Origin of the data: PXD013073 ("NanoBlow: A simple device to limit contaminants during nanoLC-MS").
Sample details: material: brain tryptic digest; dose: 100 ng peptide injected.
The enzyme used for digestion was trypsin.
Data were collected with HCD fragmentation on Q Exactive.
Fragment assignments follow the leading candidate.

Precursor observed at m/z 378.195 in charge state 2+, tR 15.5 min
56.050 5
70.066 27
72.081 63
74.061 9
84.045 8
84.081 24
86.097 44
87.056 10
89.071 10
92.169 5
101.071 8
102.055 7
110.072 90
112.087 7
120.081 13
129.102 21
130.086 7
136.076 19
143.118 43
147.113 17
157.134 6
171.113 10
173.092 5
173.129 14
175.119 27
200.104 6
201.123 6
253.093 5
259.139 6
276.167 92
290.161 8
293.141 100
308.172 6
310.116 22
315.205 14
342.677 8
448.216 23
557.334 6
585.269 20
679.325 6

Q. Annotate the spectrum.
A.
y1 +R	175.119
y2 +T	276.167
y4 +GD	448.216
y5 +H	585.269
y5++	293.141
y6++ +V	342.677
b2 +AV	171.113
b3 +H	308.172
y2-NH3	259.139
b3-H2O	290.161
a2	143.118
int(HGD)	310.116
Imm-V	72.081
Imm-T	74.061
Imm-H	110.072
Imm-R-NH3	112.087

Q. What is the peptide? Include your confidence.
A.
1. AVHGDTR (95%)

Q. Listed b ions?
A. b2 and b3.

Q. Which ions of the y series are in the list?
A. y1, y2, y4, y5 and y6.

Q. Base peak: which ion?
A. m/z 293.141: y5++, the last 5 residues (HGDTR), charge 2+.